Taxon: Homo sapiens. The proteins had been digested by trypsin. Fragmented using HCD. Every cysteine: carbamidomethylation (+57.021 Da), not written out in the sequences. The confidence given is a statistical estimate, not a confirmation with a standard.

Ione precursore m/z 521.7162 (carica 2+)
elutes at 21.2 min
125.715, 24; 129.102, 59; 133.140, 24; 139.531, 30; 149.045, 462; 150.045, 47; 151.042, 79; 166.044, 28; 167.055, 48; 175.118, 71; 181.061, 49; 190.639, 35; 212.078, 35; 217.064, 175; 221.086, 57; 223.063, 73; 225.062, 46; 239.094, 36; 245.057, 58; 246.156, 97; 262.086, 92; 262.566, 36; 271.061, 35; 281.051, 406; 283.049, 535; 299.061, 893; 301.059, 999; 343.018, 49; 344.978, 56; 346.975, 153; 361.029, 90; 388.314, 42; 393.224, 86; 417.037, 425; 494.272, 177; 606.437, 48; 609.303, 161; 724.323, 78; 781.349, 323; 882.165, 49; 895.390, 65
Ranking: {"M(ox)NGDDTFAR": "99%"}
PTMs: oxidation on M1 | Calculated monoisotopic mass: 1041.4186 Da | Bond coverage: 8 of 8 | Protein's organism: Homo sapiens | Precursor neutral mass: 1041.418 Da | Stretches of unproven order: none
Peak labels: 175.118 (y_1) | 245.057 (b_2-NH3) | 246.156 (y_2) | 262.086 (b_2) | 393.224 (y_3) | 494.272 (y_4) | 609.303 (y_5) | 724.323 (y_6) | 781.349 (y_7) | 895.390 (y_8)